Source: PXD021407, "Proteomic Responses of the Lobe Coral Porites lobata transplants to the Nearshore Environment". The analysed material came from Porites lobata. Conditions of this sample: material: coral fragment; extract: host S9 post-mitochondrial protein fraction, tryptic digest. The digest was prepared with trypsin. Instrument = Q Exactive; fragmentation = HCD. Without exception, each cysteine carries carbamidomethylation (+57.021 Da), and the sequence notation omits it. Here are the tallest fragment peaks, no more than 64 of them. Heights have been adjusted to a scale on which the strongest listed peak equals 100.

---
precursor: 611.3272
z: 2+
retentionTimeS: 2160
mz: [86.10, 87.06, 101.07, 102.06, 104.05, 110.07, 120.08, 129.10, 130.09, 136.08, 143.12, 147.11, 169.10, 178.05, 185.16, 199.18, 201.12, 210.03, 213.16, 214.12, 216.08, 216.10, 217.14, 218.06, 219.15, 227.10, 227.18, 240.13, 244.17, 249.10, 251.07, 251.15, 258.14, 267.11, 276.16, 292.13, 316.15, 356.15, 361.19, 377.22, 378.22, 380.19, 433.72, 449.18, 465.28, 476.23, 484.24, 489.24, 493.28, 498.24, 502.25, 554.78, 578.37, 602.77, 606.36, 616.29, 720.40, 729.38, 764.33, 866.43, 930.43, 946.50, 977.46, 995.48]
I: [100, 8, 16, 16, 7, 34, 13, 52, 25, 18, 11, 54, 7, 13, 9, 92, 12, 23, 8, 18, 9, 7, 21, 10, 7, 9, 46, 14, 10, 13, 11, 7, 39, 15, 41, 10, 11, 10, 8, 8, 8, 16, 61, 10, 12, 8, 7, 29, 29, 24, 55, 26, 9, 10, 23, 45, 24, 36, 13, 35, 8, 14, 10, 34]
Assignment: LLEHINPEEK
Estimated confidence: near certain
Modified residues: none
Formula: C54H88N14O18
Calculated monoisotopic mass: 1220.6401 Da
Precursor error: -0.2 ppm
Explained intensity: 75%
Bonds covered: 8 of 9
Protein's organism: Porites lobata
Observed mass: 1220.640 Da
Order taken from the database: P7-E8
Fragment ions: 86.10 (imm(L/I)) | 87.06 (imm(N)) | 102.06 (imm(E)) | 110.07 (imm(H)) | 129.10 (y1-H2O) | 130.09 (y1-NH3) | 147.11 (y1) | 199.18 (a2) | 227.10 (PE internal) | 227.18 (b2) | 249.10 (EH-H2O internal) | 251.15 (HI internal) | 258.14 (y2-H2O) | 267.11 (EH internal) | 276.16 (y2) | 356.15 (PEE internal) | 380.19 (LEH internal) | 433.72 (y7++) | 465.28 (a4) | 484.24 (y4-H2O) | 489.24 (y8-H2O++) | 493.28 (b4) | 498.24 (y8++) | 502.25 (y4) | 554.78 (y9++) | 578.37 (a5) | 606.36 (b5) | 616.29 (y5) | 720.40 (b6) | 729.38 (y6) | 866.43 (y7) | 946.50 (b8) | 995.48 (y8)